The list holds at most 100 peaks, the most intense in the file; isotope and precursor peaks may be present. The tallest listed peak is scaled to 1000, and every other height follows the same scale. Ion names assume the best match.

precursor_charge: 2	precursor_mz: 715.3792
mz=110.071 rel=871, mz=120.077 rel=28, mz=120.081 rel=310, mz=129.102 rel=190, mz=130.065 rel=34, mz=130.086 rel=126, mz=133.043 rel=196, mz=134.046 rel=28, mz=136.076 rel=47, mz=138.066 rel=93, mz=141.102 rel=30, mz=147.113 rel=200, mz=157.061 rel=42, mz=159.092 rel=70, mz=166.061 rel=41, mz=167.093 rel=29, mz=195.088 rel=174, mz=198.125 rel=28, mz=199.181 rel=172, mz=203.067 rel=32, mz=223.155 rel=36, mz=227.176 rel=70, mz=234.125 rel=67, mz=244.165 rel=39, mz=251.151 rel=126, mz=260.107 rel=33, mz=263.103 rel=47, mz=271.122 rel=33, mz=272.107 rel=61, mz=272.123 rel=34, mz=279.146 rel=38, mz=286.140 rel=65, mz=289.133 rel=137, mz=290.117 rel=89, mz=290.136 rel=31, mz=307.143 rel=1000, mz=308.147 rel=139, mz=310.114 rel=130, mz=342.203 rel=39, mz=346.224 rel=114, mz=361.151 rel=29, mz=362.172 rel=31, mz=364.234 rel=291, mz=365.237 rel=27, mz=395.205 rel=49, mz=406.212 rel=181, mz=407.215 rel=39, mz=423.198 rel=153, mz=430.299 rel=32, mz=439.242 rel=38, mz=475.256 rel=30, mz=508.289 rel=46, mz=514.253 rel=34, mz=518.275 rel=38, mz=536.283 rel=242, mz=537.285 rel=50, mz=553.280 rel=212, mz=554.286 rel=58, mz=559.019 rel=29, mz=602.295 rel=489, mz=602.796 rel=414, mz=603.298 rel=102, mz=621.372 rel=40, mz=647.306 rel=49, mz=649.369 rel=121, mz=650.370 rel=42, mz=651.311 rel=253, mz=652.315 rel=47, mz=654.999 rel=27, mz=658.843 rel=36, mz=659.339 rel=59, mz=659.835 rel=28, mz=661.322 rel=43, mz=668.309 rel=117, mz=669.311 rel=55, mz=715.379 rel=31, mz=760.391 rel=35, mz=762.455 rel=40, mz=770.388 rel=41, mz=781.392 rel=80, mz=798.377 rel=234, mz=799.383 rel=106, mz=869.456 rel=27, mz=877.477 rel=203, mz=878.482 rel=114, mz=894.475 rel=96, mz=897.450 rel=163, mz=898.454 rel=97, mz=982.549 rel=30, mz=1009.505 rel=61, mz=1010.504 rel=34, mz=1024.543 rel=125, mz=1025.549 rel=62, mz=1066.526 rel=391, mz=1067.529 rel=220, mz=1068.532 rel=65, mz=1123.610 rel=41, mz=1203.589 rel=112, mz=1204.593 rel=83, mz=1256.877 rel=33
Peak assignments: 147.113 y1 +K, 307.143 y2 +C(cam), 406.212 y3 +V, 553.280 y4 +F, 668.309 y5 +D, 781.392 y6 +I, 894.475 y7 +L, 1009.505 y8 +D, 1066.526 y9 +G, 1203.589 y10 +H, 602.295 y10(2+), 658.843 y11(2+) +L, 227.176 b2 +IL, 364.234 b3 +H, 536.283 b5 +GD, 649.369 b6 +L, 762.455 b7 +I, 877.477 b8 +D, 439.242 b8(2+), 1024.543 b9 +F, 1123.610 b10 +V, 129.102 y1-18, 130.086 y1-17, 289.133 y2-18, 290.117 y2-17, 346.224 b3-18, 518.275 b5-18, 199.181 a2, 508.289 a5, 621.372 a6, 715.379 precursor(2+), 167.093 internal HG-28, 195.088 internal HG, 223.155 internal LH-28, 251.151 internal LH, 260.107 internal VC(cam), 263.103 internal DF, 286.140 internal GDL, 310.114 internal HGD, 342.203 internal DLI, 362.172 internal DFV, 423.198 internal LHGD, 475.256 internal IDFV, 110.071 Imm-H, 120.081 Imm-F, 133.043 Imm-C(cam), 134.046 Imm-C(cam)+i, 290.136 y2-18+i, 308.147 y2+i, 365.237 b3+i, 407.215 y3+i, 537.285 b5+i, 554.286 y4+i, 602.796 y10(2+)+i, 603.298 y10(2+)+2i, 650.370 b6+i, 669.311 y5+i, 878.482 b8+i, 1010.504 y8+i, 1025.549 b9+i, 1067.529 y9+i, 1068.532 y9+2i, 1204.593 y10+i
Matches: {"ILHGDLIDFVC(cam)K": "99%"}
Elemental formula: C65H104N16O18S
Explained intensity: 81%
Backbone bonds with an ion: 11 of 11
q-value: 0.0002
Neutral mass: 1428.744 Da
Residues the ladder does not order: none

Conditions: Cleaved with trypsin. Instrument: Q Exactive.